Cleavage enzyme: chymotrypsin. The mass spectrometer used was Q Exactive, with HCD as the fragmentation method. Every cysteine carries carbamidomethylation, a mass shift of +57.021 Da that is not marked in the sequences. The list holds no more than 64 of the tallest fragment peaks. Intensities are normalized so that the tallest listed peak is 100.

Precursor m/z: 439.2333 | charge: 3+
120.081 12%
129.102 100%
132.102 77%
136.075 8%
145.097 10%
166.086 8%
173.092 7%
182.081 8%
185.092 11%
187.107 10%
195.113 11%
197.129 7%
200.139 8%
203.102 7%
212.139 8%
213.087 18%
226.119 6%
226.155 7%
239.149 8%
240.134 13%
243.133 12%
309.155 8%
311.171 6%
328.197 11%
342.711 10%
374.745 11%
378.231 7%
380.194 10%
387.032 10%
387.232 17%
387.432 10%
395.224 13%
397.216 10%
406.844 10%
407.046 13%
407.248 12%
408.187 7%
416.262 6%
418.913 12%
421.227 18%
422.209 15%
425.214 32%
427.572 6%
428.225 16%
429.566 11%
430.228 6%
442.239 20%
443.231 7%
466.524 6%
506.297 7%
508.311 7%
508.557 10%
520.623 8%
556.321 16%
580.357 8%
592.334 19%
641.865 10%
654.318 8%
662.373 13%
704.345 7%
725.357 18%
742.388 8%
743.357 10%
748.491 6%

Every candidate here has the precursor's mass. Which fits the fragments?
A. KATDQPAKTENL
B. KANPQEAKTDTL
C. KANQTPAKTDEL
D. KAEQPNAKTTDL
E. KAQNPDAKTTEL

Result: E, KAQNPDAKTTEL. Matching the b and y ions to the spectrum gives 2 for A, 2 for B, 3 for C, 3 for D and 7 for E.

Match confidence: 99%
Fragment annotation: y1 132.102 | b2 200.139 | y2-H2O 243.133 | b3-NH3 311.171 | b3 328.197 | y7-H2O²⁺ 380.194 | b4-NH3 425.214 | b4 442.239 | b6 654.318 | y6 662.373 | b7 725.357